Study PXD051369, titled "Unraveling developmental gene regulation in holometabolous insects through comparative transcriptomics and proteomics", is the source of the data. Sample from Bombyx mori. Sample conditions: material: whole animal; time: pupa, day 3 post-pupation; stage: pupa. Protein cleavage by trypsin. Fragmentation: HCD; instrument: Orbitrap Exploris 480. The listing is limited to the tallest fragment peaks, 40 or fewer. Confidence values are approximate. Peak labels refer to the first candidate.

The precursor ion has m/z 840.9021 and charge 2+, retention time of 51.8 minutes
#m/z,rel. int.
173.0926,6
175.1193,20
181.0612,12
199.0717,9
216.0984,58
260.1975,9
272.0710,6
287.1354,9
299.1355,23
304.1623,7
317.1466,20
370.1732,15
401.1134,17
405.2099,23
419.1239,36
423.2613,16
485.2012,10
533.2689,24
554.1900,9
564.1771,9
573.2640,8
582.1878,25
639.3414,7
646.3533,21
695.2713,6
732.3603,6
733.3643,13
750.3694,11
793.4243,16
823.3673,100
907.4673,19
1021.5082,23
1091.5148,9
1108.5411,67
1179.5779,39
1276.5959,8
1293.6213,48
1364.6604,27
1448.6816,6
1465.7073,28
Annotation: {"y(1)": 175.1193, "y(2)": 304.1623, "y(3)": 405.2099, "y(4)": 533.2689, "y(5)": 646.3533, "y(6)": 793.4243, "y(7)": 907.4673, "y(8)": 1021.5082, "y(9)": 1108.5411, "y(10)": 1179.5779, "y(11)": 1293.6213, "y(12)": 1364.6604, "y(13)": 1465.7073, "b(2)": 216.0984, "b(3)": 317.1466, "b(6)": 573.2640, "b(12)": 1276.5959, "y(2)-NH3": 287.1354, "y(9)-NH3": 1091.5148, "y(13)-NH3": 1448.6816, "b(2)-NH3": 199.0717, "b(3)-H2O": 299.1355, "b(4)-H2O": 370.1732, "b(5)-NH3": 485.2012, "int. TA": 173.0926}
Top hit: SQTANASNNFLQTER
Reliability: 0.99
Elemental formula: C68H109N23O27
Theoretical neutral mass: 1679.7863 Da
Intensity explained: 66%
Backbone bonds with an ion: 13 of 14
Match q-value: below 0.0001
Observed mass: 1679.790 Da
Order not fixed by the main ion series: S1-Q2